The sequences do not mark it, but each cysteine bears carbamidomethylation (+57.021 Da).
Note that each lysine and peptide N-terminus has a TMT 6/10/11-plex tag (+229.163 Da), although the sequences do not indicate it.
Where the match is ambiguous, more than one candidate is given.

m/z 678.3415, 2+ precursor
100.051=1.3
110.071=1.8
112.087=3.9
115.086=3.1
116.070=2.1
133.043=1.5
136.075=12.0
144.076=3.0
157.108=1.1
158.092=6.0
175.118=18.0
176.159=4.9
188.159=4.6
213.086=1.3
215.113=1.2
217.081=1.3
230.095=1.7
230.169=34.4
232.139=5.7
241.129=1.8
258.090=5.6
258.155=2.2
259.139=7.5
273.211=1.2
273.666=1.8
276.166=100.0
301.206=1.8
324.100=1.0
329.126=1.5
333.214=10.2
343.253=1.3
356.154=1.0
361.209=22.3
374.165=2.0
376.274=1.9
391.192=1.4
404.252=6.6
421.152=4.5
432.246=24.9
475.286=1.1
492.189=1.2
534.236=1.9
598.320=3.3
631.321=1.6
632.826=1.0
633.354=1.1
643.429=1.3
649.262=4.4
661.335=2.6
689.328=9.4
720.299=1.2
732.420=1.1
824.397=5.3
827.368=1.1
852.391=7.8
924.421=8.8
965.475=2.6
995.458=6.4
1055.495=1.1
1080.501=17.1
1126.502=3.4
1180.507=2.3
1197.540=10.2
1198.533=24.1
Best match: MAPCYLDTR [fairly high]
Modified residues: only the fixed ones
Molecular formula: C55[13C]4H95N14[15N]O17S2
Calculated monoisotopic mass: 1354.6576 Da
Intensity explained: 79%
Bonds covered: 8 of 8
Protein match: Uncharacterized protein (NEMVEDRAFT_v1g112718, A7SBZ0)
Residues: 61-69
Organism: Nematostella vectensis
Order taken from the database: none
Fragment matches:
276.166: y2
230.169: cleaved tag
432.246: b2
361.209: b1
175.118: y1
1080.501: b7
136.075: imm(Y)
333.214: a1
689.328: b4
924.421: y7
852.391: b5
259.139: y2-NH3
404.252: a2
995.458: y8
158.092: y1-NH3
258.090: internal PC
824.397: a5
421.152: internal PCY
649.262: internal PCYLD
112.087: imm(R-NH3)
965.475: b6
661.335: a4
258.155: y2-H2O
374.165: y3-NH3
534.236: internal PCYL
230.095: internal PC-CO
329.126: internal APC
133.043: imm(C(cam))
391.192: y3
217.081: internal DT
492.189: internal APCY
827.368: y6
157.108: y1-H2O
324.100: internal CY

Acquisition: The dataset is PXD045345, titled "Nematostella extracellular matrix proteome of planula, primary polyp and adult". The sample derives from Nematostella vectensis. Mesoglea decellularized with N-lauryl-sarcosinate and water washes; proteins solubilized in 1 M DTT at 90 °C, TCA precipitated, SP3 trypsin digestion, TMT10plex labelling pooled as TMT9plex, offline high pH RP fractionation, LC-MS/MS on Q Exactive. Recorded for this sample: material: decellularized mesoglea (extracellular matrix). The digesting enzyme was trypsin. Acquisition was done on Q Exactive.